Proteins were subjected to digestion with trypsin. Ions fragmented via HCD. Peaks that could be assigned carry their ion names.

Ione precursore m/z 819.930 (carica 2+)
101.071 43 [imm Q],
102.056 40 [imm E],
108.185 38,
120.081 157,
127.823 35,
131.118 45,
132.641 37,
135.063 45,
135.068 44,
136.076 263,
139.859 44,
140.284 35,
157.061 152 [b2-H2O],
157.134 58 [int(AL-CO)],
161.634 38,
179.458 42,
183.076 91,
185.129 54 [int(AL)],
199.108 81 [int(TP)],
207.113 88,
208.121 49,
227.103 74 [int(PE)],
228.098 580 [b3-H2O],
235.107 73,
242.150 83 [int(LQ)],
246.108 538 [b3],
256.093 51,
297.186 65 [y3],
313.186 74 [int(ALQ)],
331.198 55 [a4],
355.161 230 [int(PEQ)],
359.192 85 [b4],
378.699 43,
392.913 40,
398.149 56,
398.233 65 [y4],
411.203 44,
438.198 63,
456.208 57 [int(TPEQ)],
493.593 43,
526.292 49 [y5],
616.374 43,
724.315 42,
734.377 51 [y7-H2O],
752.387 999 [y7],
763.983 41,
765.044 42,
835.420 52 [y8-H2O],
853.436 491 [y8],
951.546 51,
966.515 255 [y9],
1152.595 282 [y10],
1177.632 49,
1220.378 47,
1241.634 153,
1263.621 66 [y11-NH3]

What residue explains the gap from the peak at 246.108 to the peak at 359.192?
With a residue mass of 113.084, leucine or isoleucine (L/I) matches the gap of 113.084.

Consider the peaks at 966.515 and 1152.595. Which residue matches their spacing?
Delta = 186.080; match: tryptophan (W) (residue mass 186.079).

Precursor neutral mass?
1637.845 Da; that is (m/z − 1.00728) times 2.

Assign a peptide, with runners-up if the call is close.
1) SSALQWLTPEQTSGK[Label:13C(6)] (probable)

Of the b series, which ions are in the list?
b3 and b4.